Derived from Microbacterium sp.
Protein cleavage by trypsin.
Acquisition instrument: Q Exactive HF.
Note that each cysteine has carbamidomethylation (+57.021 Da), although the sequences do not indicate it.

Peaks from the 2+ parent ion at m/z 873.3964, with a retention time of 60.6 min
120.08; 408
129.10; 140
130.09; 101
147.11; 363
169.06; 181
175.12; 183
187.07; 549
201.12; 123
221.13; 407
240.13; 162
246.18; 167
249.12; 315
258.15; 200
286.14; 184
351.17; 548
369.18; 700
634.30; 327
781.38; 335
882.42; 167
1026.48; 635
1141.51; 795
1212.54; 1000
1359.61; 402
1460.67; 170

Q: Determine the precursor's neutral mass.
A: 1744.778 Da = 2 × (m/z − 1.00728).

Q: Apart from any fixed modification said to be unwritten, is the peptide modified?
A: No.

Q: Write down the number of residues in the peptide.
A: It has 17 residues.

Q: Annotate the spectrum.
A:
mz,ion
147.11,y1 +K
246.18,y2 +V
634.30,y6
781.38,y7 +F
882.42,y8 +T
1026.48,y10 +GS
1141.51,y11 +D
1212.54,y12 +A
1359.61,y13 +F
1460.67,y14 +T
187.07,b2 +EG
286.14,b3 +V
129.10,y1-H2O
130.09,y1-NH3
169.06,b2-H2O
369.18,b4-H2O
258.15,a3
201.12,VT internal
221.13,TF-CO internal
249.12,TF internal
120.08,immonium F

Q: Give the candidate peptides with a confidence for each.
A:
1. EGVTFADGSTFGSEDVK, probability 0.99

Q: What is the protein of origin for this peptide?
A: ABC transporter substrate-binding protein (MLI01_30340, A0A4Y4BBE4, Microbacterium maritypicum), residues 108 to 124; number of other genes with the same peptide: 1.